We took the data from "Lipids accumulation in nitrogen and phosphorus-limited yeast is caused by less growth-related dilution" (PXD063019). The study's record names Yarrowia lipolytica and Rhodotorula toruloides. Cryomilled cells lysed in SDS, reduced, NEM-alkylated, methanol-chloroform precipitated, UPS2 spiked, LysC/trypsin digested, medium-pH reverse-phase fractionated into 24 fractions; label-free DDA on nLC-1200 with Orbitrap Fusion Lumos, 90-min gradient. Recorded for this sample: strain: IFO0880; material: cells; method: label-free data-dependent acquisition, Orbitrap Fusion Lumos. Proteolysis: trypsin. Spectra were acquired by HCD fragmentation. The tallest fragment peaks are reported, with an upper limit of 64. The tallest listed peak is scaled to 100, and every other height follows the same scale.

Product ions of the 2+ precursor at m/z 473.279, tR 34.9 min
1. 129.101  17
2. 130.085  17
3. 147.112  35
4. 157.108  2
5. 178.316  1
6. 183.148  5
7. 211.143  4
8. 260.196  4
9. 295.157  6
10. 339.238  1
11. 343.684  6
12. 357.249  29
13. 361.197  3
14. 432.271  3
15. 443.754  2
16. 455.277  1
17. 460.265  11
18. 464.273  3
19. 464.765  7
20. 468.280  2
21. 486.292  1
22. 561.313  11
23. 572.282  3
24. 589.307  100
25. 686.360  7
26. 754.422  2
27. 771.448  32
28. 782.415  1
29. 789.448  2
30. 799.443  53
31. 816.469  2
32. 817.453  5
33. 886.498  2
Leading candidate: RGFVEPLK
Match probability: 99%
Modifications: none
Molecular formula: C44H72N12O11
Theoretical neutral mass: 944.5444 Da
Matched intensity: 96%
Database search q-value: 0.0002
Peak labels:
1. 129.101  17 = y_1-18
2. 130.085  17 = y_1-17
3. 147.112  35 = y_1
4. 157.108  2 = ?
5. 178.316  1 = ?
6. 183.148  5 = internal-PL-28
7. 211.143  4 = internal-PL
8. 260.196  4 = y_2
9. 295.157  6 = b_5^2
10. 339.238  1 = y_3-18
11. 343.684  6 = b_6^2
12. 357.249  29 = y_3
13. 361.197  3 = b_3
14. 432.271  3 = a_4
15. 443.754  2 = ?
16. 455.277  1 = ?
17. 460.265  11 = b_4
18. 464.273  3 = p-18^2
19. 464.765  7 = p-17^2
20. 468.280  2 = y_4-18
21. 486.292  1 = y_4
22. 561.313  11 = a_5
23. 572.282  3 = b_5-17
24. 589.307  100 = b_5
25. 686.360  7 = b_6
26. 754.422  2 = ?
27. 771.448  32 = a_7
28. 782.415  1 = b_7-17
29. 789.448  2 = y_7
30. 799.443  53 = b_7
31. 816.469  2 = ?
32. 817.453  5 = ?
33. 886.498  2 = ?